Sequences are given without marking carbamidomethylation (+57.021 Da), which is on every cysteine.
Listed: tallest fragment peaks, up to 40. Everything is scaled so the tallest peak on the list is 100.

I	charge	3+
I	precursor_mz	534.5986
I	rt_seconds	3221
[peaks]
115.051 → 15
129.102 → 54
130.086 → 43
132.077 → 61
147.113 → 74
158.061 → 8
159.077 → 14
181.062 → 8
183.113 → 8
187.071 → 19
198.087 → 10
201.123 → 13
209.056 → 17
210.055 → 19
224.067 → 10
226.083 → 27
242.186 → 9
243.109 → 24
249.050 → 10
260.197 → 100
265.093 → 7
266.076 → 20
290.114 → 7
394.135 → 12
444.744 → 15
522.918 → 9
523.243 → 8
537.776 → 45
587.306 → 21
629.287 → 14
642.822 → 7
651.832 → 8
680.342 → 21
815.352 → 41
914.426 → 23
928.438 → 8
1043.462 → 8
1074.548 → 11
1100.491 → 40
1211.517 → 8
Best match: NQGEVGEIREDDLK [firm]
Elemental formula: C65H108N20O27
Calculated mass: 1600.7693 Da
Precursor error: +2.9 ppm
Matched intensity: 56%
Cleavages seen: 7 of 13
Taxon: Caenorhabditis elegans
Order not fixed by the main ion series: N1-Q2, G6-E7, I8-D12
Fragment ions: {"129.102": "y1-H2O", "130.086": "y1-NH3", "147.113": "y1", "159.077": "int. GE-CO", "187.071": "int. GE", "226.083": "b2-NH3", "242.186": "y2-H2O", "243.109": "b2", "260.197": "y2", "444.744": "y7++", "537.776": "y9++", "587.306": "y10++", "642.822": "y11-H2O++", "651.832": "y11++", "680.342": "y12++", "1074.548": "y9"}

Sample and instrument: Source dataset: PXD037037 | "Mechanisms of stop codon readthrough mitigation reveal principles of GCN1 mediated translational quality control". The study covers Caenorhabditis elegans and Homo sapiens. Digest: trypsin. Fragmentation was carried out by HCD, with Q Exactive HF as the instrument.